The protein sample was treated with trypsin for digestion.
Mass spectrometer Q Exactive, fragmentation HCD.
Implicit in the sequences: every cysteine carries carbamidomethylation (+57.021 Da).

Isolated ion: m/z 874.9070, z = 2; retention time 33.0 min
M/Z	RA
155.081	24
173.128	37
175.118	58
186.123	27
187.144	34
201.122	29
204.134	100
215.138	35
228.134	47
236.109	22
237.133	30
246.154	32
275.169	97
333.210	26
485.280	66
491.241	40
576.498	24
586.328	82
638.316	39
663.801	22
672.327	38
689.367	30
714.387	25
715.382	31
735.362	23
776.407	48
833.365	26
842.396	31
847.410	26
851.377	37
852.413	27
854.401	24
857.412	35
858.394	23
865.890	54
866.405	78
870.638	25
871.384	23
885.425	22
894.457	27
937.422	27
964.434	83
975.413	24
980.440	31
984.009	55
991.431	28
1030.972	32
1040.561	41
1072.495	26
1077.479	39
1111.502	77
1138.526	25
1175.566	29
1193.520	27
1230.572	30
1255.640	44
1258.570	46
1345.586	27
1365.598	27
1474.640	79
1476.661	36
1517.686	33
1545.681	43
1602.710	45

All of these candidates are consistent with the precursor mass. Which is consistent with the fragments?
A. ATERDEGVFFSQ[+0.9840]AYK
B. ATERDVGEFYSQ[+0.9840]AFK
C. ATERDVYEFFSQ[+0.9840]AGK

Selected: C, ATERDVYEFFSQ[+0.9840]AGK. Matches among the b and y ions: 2 for A, 4 for B and 13 for C.

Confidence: 99%
What each peak is:
m/z 155.08: b2-H2O
m/z 186.12: y2-H2O
m/z 204.13: y2
m/z 275.17: y3
m/z 491.24: y5
m/z 638.32: y6
m/z 672.33: b6
m/z 865.89: precursor-H2O^2
m/z 866.41: precursor-NH3^2
m/z 964.43: b8
m/z 1077.48: y9
m/z 1111.50: b9
m/z 1230.57: a10
m/z 1258.57: b10
m/z 1345.59: b11
m/z 1474.64: b12
m/z 1517.69: a13
m/z 1545.68: b13
m/z 1602.71: b14